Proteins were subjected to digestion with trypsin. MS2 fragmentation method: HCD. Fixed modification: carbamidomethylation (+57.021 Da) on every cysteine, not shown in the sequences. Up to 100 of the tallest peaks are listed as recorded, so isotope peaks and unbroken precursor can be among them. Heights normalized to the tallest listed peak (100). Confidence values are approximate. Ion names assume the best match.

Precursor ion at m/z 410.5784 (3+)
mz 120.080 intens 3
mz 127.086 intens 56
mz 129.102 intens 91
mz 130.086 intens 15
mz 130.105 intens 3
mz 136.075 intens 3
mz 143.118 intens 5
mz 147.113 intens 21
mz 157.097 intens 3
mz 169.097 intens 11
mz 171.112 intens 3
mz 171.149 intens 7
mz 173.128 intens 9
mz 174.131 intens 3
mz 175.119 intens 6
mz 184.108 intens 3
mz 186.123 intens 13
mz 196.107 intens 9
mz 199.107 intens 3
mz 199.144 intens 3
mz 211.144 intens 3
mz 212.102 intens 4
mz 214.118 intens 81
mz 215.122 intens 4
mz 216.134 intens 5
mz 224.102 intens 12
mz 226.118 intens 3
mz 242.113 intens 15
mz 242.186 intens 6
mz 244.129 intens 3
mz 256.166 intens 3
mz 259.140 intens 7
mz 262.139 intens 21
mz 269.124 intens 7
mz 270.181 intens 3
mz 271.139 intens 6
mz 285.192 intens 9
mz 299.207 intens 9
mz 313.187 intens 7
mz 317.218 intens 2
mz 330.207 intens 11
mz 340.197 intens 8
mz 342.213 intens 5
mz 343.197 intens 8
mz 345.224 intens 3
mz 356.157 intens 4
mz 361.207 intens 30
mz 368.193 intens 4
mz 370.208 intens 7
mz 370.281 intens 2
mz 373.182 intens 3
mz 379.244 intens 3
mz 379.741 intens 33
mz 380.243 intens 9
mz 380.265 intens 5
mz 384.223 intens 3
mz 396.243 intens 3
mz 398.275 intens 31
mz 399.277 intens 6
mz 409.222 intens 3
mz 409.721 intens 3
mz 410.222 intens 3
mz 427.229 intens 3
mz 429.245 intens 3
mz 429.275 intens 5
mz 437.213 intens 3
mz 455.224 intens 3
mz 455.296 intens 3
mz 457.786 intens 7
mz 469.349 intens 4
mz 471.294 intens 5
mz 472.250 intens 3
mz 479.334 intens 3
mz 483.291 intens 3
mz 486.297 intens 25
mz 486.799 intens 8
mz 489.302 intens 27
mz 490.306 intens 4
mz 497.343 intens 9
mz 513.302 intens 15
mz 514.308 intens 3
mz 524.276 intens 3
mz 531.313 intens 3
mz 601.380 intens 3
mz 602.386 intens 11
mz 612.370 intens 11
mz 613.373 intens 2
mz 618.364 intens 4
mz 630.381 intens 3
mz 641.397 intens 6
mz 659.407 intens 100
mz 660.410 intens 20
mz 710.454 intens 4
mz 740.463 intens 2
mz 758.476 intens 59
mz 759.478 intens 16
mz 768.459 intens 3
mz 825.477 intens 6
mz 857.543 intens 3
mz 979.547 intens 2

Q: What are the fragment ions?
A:
147.113  y1
262.139  y2
361.207  y3
489.302  y4
602.386  y5
659.407  y6
330.207  y6²⁺
758.476  y7
379.741  y7²⁺
857.543  y8
429.275  y8²⁺
457.786  y9²⁺
486.297  y10²⁺
259.140  b2
373.182  b4
472.250  b5
129.102  y1-H2O
130.086  y1-NH3
244.129  y2-H2O
343.197  y3-H2O
471.294  y4-H2O
641.397  y6-H2O
740.463  y7-H2O
242.113  b2-NH3
356.157  b4-NH3
455.224  b5-NH3
143.118  internal GI-CO
157.097  internal GV
171.112  internal GI
171.149  internal VV-CO
186.123  internal KG
199.144  internal VV
214.118  internal GGV
242.186  internal IK
256.166  internal GVV
270.181  internal VGI
299.207  internal GIK
313.187  internal GGVV
342.213  internal KGGV
398.275  internal VGIK
130.105  y1-H2O isotope
215.122  internal GGV isotope
380.243  y7²⁺ isotope
399.277  internal VGIK isotope
486.799  y10²⁺ isotope
490.306  y4 isotope
660.410  y6 isotope
759.478  y7 isotope

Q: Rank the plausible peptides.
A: [+43.0058]-SKGGVVGIKVDK (99%)

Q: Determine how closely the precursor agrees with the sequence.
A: A theoretical m/z of 410.5786 puts the error at -0.5 ppm.

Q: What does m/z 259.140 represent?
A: m/z 259.140 = b2; the first 2 residues (SK), charge 1+.

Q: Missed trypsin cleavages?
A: 2, namely after K2 and K9.

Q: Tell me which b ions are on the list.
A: b2, b4 and b5.